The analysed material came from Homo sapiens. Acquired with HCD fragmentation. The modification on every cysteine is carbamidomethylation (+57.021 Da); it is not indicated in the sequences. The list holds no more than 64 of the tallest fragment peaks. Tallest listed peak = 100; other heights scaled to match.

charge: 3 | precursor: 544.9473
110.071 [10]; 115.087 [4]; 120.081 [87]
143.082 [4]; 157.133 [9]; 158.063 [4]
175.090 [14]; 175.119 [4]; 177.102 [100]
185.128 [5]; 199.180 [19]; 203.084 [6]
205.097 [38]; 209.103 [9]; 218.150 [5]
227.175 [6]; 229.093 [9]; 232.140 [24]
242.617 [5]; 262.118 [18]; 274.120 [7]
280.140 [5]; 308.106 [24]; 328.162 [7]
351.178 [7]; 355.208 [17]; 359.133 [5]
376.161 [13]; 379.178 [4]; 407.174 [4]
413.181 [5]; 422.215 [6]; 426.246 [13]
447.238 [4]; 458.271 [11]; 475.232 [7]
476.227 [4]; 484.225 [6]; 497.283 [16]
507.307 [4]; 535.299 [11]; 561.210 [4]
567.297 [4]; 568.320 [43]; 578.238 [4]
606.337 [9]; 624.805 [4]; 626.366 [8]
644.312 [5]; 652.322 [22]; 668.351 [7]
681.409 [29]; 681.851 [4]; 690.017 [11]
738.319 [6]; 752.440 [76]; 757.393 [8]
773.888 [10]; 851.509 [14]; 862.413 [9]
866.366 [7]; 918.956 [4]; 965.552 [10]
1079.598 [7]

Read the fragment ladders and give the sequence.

Charge 3+ and m/z 544.9473 put the neutral mass of the precursor at 1631.820 Da.

Reading the y ions from the C-terminus, with water plus a proton (19.018) as the start:
y2 218.150: +199.132 = a gap consistent with A + K
y3 355.208: +137.058 = H
y4 426.246: +71.038 = A
y5 497.283: +71.037 = A
y6 568.320: +71.037 = A
y7 681.409: +113.089 = L/I
y8 752.440: +71.031 = A
y9 851.509: +99.069 = V
y10 965.552: +114.043 = N
y11 1079.598: +114.046 = N
Last y ion to MH+: 553.23 = a stretch that the mass alone does not identify

b-ion ladder, read starting at the N-terminus, from a single proton (1.007):
b2 308.106: +307.099 = a gap consistent with C(+57.02) + F
b3 407.174: +99.068 = V

The complement of y 1079.598 lies 147.06 from b 407.174: F

Result: [307.099]VFNNVALAAAH[199.132], incomplete where a mass is shown. Each L may be isoleucine.

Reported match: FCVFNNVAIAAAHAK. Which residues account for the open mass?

FC[+57.0215] weighs 307.099, for the gap of 307.099.
AK weighs 199.132, for the gap of 199.132.
The whole peptide comes to 1631.824 Da, against 1631.820 measured.

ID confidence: 0.99
Peak assignments: {"y2": 218.150, "y3": 355.208, "y4": 426.246, "y5": 497.283, "y6": 568.320, "y7": 681.409, "y8": 752.440, "y9": 851.509, "y10": 965.552, "y11": 1079.598, "b2": 308.106, "b3": 407.174, "a3": 379.178, "internal AA-CO": 115.087, "internal AA": 143.082, "internal AI-CO": 157.133, "internal AI": 185.128, "internal AH": 209.103, "internal NN": 229.093, "internal FN": 262.118, "internal AAH": 280.140, "internal NNV": 328.162, "internal AAAH": 351.178, "internal FNN": 376.161, "internal VFNN": 475.232, "imm H": 110.071, "imm F": 120.081}